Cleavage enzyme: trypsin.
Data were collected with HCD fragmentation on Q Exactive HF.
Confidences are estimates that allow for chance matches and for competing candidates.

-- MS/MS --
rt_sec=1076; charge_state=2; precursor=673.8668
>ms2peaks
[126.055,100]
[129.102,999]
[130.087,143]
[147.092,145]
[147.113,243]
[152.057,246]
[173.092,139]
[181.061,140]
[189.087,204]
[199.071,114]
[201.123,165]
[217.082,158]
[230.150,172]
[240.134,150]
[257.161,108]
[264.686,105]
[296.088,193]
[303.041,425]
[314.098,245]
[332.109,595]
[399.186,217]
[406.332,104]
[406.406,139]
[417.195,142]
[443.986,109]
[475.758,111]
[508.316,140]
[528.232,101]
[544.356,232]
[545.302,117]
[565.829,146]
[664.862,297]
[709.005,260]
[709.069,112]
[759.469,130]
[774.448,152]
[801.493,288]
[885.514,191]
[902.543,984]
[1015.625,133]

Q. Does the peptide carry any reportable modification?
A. No, nothing to report.

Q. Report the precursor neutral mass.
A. First m/z − 1.00728, then × 2: 1345.719 Da.

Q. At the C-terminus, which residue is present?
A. K, that is, lysine.

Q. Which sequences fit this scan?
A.
1) ESDITKERIQK, 99%

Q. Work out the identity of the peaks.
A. 147.113 y1 | 544.356 y4 | 801.493 y6 | 902.543 y7 | 1015.625 y8 | 508.316 y8++ | 565.829 y9++ | 217.082 b2 | 332.109 b3 | 129.102 y1-H2O | 130.087 y1-NH3 | 257.161 y2-H2O | 885.514 y7-NH3 | 199.071 b2-H2O | 314.098 b3-H2O | 528.232 b5-H2O | 189.087 a2 | 664.862 precursor-H2O++ | 230.150 internal-TK | 417.195 internal-SDIT

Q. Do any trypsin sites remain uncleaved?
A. 2; cleavage was missed after K6 and R8.

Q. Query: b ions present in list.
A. b2 and b3.

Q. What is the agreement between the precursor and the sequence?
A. That is an error of -0.8 ppm, since the calculated m/z is 673.8673.

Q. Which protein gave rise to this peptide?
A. T-complex protein 1 subunit alpha (TCP1, P17987), residues 267 to 277.